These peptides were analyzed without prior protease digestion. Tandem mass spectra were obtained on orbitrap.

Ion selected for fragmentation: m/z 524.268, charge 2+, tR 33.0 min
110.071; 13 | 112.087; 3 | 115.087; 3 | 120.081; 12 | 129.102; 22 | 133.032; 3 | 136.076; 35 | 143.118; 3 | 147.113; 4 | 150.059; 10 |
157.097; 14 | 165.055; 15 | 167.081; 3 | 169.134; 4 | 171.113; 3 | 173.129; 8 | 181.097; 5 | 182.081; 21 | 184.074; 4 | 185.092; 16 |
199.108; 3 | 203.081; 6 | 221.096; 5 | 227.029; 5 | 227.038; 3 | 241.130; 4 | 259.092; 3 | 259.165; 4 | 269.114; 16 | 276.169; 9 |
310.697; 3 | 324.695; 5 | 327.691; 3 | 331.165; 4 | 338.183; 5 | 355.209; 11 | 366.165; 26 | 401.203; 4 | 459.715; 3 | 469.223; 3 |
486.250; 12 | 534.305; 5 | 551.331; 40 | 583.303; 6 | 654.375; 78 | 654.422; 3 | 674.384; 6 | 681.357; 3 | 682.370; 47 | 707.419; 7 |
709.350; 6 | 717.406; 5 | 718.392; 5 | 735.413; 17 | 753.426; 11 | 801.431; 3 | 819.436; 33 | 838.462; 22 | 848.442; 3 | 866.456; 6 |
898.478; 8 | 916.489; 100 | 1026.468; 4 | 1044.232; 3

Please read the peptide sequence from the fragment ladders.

Given a precursor m/z of 524.268 and a charge of 2+, the neutral mass equals 1046.521 Da.

y ladder, read from the C-terminal end, beginning with water plus a proton (19.018):
y1 182.081: +163.063 = Y
y2 269.114: +87.033 = S
y3 366.165: +97.051 = P
y ion 718.392: +352.227 = a stretch of undetermined residues
y ion 819.436: +101.044 = T
y ion 916.489: +97.053 = P
From the last y ion to the whole peptide (MH+): 131.04 = M

b series, N-terminal residue first, counted from a proton (1.007):
b ion 486.250: +485.243 = a stretch of undetermined residues
b ion 583.303: +97.053 = P
b ion 682.370: +99.067 = V
b ion 866.456: +184.086 = a gap consistent with P + S
The last b ion falls 163.06 short of MH+ minus water, which corresponds to Y

The complement of y 718.392 lies 156.11 from b 486.250: R

Matched to MPTRPVPSY, 1046.522 Da calc.

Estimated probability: 0.99
Annotated peaks: 182.08 y1, 269.11 y2, 366.17 y3, 718.39 y6, 819.44 y7, 916.49 y8, 486.25 b4, 583.30 b5, 682.37 b6, 866.46 b8, 801.43 y7-H2O, 898.48 y8-H2O, 469.22 b4-NH3, 848.44 b8-H2O, 654.38 a6, 838.46 a8, 157.10 int. PS-CO, 167.08 int. PS-H2O, 171.11 int. PT-CO, 181.10 int. PT-H2O, 185.09 int. PS, 199.11 int. PT, 355.21 int. PTR, 551.33 int. PTRPV, 112.09 imm. R-NH3, 136.08 imm. Y